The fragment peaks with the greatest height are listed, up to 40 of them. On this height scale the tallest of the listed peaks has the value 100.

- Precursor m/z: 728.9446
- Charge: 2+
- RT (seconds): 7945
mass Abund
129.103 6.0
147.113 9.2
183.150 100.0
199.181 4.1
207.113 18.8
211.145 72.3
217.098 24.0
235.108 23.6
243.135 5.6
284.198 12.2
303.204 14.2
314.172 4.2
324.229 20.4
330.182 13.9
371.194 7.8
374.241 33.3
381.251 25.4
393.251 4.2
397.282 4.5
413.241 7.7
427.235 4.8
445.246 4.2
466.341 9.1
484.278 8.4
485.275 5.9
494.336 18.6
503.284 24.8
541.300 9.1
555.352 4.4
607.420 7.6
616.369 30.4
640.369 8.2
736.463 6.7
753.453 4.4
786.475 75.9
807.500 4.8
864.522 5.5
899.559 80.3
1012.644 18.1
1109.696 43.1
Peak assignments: 147.11 y1, 303.20 y3, 374.24 y4, 503.28 y5, 616.37 y6, 786.48 y8, 899.56 y9, 1012.64 y10, 1109.70 y11, 555.35 y11++, 235.11 b2, 445.25 b4, 129.10 y1-H2O, 485.28 y5-H2O, 217.10 b2-H2O, 330.18 b3-H2O, 427.24 b4-H2O, 207.11 a2, 183.15 internal LP-CO, 211.15 internal LP, 243.14 internal IE, 284.20 internal IIG, 314.17 internal IEA, 324.23 internal LPI, 371.19 internal IEAG, 381.25 internal PIIG, 397.28 internal IIGI, 413.24 internal GIIE, 494.34 internal PIIGI, 607.42 internal PIIGII
Top hit: FSLPIIGIIEAGVK (confident, 99%)
Modified residues: none | Theoretical neutral mass: 1455.8701 Da | Precursor error: +3.1 ppm | Matched intensity: 92% | Backbone bonds with an ion: 10 of 13 | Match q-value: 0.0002 | Protein's organism: Fusobacterium nucleatum | Order not shown by the fragments: F1-S2, G7-I8, G12-V13

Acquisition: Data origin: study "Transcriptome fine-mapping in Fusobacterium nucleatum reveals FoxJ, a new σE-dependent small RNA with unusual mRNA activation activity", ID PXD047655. The sample is from Fusobacterium nucleatum subsp. nucleatum ATCC 23726. Digested with trypsin. Fragment spectra were generated by HCD and measured on Orbitrap Fusion.